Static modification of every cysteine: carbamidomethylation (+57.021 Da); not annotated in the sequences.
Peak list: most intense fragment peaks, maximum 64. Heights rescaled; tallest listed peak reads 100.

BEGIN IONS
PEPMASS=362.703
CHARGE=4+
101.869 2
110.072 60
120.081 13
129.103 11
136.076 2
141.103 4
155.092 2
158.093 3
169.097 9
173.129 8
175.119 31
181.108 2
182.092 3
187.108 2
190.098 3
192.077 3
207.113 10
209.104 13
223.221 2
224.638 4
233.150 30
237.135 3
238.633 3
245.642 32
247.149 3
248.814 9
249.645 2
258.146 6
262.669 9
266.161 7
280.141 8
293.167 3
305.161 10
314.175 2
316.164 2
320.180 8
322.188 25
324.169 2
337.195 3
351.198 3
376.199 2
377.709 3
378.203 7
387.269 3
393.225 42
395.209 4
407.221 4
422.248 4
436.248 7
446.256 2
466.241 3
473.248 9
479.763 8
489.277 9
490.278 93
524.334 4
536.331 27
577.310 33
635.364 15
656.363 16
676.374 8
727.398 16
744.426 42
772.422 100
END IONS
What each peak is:
mz,ion
175.119,y1
322.188,y2
393.225,y3
490.278,y4
245.642,y4++
577.310,y5
676.374,y6
407.221,y7++
266.161,b2
247.149,b4++
635.364,b6
772.422,b7
258.146,b7+++
436.248,b8++
479.763,b9++
320.180,b9+++
158.093,y1-NH3
305.161,y2-NH3
376.199,y3-NH3
473.248,y4-NH3
182.092,b3-NH3++
238.633,b4-NH3++
377.709,b7-H2O++
378.203,b7-NH3++
744.426,a7
141.103,internal PA-CO
169.097,internal PA
181.108,internal AH-CO
187.108,internal VS
209.104,internal AH
237.135,internal HV
280.141,internal AAH
316.164,internal PAF
324.169,internal HVS
110.072,H immonium
120.081,F immonium
Leading candidate: HKNLAAHVSPAFR - confident
Mods: none
Elemental formula: C65H102N22O16
Calculated monoisotopic mass: 1446.7844 Da
Matched intensity: 76%
Cleavages seen: 9 of 12
Species: Verticillium dahliae
Residues whose order the peaks leave open: H1-K2, N3-L4

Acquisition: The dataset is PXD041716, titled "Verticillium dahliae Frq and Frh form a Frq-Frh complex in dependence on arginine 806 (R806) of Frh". The biological source of the sample is Verticillium dahliae JR2. Mycelia grown 2 days in simulated xylem medium in light; GFP-trap pull-down; chloroform-methanol extraction; trypsin digestion with RapiGest; StageTip cleanup; LC-MS/MS on Q Exactive HF (HCD); MaxQuant/Perseus label-free analysis. The peptides come from proteins digested with trypsin. The instrument was Q Exactive HF. The peak lists were processed by MaxQuant, which moves fragments of known charge to their 1+ m/z.